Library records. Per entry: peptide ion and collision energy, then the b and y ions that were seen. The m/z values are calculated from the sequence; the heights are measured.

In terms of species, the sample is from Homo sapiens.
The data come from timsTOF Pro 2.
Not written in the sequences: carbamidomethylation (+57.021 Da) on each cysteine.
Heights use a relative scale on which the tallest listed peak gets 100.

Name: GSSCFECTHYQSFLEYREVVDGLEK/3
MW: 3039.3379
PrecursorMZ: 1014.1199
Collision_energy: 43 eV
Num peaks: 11
392.12 100 b4
446.26 59 y4
539.19 84 b5
561.29 41 y5
987.99 73 y16^2+
1066.37 9 b9
1187.06 67 y19^2+
1229.44 49 b10
1251.58 88 y20^2+
1326.56 91 b22^2+
1336.67 9 y11

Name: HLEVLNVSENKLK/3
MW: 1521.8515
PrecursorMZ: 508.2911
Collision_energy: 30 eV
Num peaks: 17
296.68 65 b5^2+
353.70 65 b6^2+
359.71 69 y6^2+
380.19 47 b3
388.29 67 y3
409.24 50 y7^2+
466.26 36 y8^2+
479.26 91 b4
511.27 42 b9^2+
592.35 31 b5
631.38 44 y5
632.34 51 b11^2+
706.39 83 b6
718.41 100 y6
805.46 45 b7
931.52 23 y8
1135.57 10 b10

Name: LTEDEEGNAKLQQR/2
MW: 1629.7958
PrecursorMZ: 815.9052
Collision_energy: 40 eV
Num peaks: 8
459.21 67 b4
588.25 61 b5
717.29 100 b6
743.45 91 y6
914.52 86 y8
1043.56 71 y9
1456.69 48 b13
1517.72 56 y13

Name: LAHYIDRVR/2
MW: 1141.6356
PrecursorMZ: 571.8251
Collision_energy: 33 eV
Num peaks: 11
322.19 94 b3
430.29 100 y3
485.25 91 b4
545.32 60 y4
598.33 63 b5
658.40 26 y5
713.36 59 b6
821.46 62 y6
869.46 44 b7
958.52 81 y7
968.53 92 b8

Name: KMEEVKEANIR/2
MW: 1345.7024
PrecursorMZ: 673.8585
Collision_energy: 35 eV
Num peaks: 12
473.28 61 y4
518.23 70 b4
602.33 52 y5
730.42 27 y6
745.39 100 b6
829.49 66 y7
874.43 50 b7
945.47 41 b8
958.53 67 y8
1059.51 61 b9
1087.57 56 y9
1218.61 72 y10

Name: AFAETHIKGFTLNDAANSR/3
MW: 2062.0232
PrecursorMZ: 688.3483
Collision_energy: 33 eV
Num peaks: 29
290.15 31 b3
419.19 45 b4
430.71 30 y8^2+
447.23 14 y4
518.27 52 y5
551.79 43 b10^2+
602.31 48 b11^2+
633.30 100 y6
647.33 27 y12^2+
657.30 33 b6
658.85 53 b12^2+
703.87 43 y13^2+
747.34 77 y7
770.38 23 b7
772.40 55 y14^2+
773.39 82 b14^2+
808.91 32 b15^2+
822.93 38 y15^2+
860.42 71 y8
887.45 42 y16^2+
898.48 23 b8
922.97 83 y17^2+
955.50 36 b9
961.47 61 y9
996.50 27 y18^2+
1102.57 37 b10
1165.56 39 y11
1203.62 41 b11
1293.65 12 y12

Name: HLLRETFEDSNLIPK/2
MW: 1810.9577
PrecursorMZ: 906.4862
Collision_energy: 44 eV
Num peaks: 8
244.17 88 y2
750.43 70 b6
1026.54 39 b8
1141.56 65 b9
1163.59 100 y10
1342.64 39 b11
1561.82 47 y13
1568.81 95 b13

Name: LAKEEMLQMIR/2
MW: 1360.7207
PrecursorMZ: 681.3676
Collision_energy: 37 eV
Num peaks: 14
288.20 59 y2
419.24 65 y3
442.27 100 b4
547.30 42 y4
571.31 15 b5
660.39 43 y5
702.35 70 b6
791.43 68 y6
815.43 45 b7
920.47 81 y7
943.49 59 b8
1049.51 81 y8
1074.53 79 b9
1248.64 63 y10

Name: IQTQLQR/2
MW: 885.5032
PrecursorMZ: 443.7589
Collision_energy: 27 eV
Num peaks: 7
303.18 18 y2
343.20 17 b3
416.26 24 y3
471.26 27 b4
544.32 24 y4
645.37 100 y5
773.43 58 y6

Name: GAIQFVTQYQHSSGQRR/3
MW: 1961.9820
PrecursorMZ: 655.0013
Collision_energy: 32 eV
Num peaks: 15
242.15 54 b3
370.21 21 b4
478.24 66 y8^2+
517.28 35 b5
559.78 50 y9^2+
616.35 37 b6
623.81 58 y10^2+
674.33 53 y11^2+
690.36 46 y6
723.86 52 y12^2+
724.35 53 b13^2+
797.40 100 y13^2+
827.42 52 y7
861.43 73 y14^2+
917.97 54 y15^2+

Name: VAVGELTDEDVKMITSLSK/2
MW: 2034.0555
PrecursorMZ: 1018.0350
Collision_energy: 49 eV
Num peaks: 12
347.23 60 y3
434.26 71 y4
535.31 100 y5
648.39 45 y6
779.43 60 y7
914.45 48 b9
1006.60 27 y9
1121.62 23 y10
1128.54 43 b11
1365.69 25 y12
1466.74 73 y13
1500.76 45 b14

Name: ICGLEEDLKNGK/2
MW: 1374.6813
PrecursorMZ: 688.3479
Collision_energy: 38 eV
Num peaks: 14
318.18 38 y3
331.14 73 b3
444.23 60 b4
446.27 62 y4
559.36 41 y5
674.38 100 y6
702.31 55 b6
803.43 58 y7
930.42 36 b8
932.47 56 y8
1045.55 24 y9
1102.57 88 y10
1172.56 29 b10
1262.60 18 y11

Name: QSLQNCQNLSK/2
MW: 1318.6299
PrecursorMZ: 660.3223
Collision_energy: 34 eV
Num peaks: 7
234.14 89 y2
329.18 88 b3
461.27 47 y4
749.36 35 y6
863.40 100 y7
991.46 60 y8
1104.55 62 y9

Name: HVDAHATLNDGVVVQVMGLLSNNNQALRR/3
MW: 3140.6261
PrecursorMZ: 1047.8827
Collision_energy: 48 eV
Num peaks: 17
237.13 40 b2
352.16 28 b3
423.20 22 b4
560.26 35 b5
631.29 50 b6
757.44 8 y6
845.43 76 b8
1034.58 70 y19^2+
1035.54 55 b20^2+
1074.50 37 b10
1149.11 35 y21^2+
1205.65 48 y22^2+
1256.18 100 y23^2+
1291.70 26 y24^2+
1329.65 9 b13
1360.22 29 y25^2+
1395.74 8 y26^2+